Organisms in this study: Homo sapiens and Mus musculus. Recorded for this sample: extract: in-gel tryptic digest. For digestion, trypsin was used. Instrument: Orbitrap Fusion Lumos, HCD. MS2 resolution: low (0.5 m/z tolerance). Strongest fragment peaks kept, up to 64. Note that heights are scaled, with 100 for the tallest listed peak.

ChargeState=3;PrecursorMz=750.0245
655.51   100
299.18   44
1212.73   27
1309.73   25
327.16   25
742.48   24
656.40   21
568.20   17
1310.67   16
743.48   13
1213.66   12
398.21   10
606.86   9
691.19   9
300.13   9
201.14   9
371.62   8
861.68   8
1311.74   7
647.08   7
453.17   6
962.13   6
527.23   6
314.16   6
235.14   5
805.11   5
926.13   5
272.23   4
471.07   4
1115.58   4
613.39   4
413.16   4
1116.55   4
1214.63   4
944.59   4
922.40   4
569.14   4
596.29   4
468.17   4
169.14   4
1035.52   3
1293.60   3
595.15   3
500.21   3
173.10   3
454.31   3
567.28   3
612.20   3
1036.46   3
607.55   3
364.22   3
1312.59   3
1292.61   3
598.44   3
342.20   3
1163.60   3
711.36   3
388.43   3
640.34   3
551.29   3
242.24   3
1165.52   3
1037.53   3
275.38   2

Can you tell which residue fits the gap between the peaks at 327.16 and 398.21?
For a gap of 71.05, the match is alanine (A), with residue mass 71.04.

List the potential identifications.
YYAELC(nem)APPGNSDPEQLKK - high, 99%

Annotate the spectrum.
275.38 y_2, 388.43 y_3, 742.48 y_6, 371.62 y_6^2, 944.59 y_8, 1115.58 y_10, 1212.73 y_11, 606.86 y_11^2, 1309.73 y_12, 655.51 y_12^2, 691.19 y_13^2, 805.11 y_14^2, 861.68 y_15^2, 926.13 y_16^2, 327.16 b_2, 398.21 b_3, 527.23 b_4, 640.34 b_5, 567.28 b_9^2, 299.18 a_2, 743.48 y_6 isotope, 1213.66 y_11 isotope, 1310.67 y_12 isotope

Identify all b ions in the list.
b2, b3, b4, b5 and b9.

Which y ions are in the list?
y2, y3, y6, y8, y10, y11, y12, y13, y14, y15 and y16.

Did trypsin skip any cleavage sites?
It contains 1, located after K18.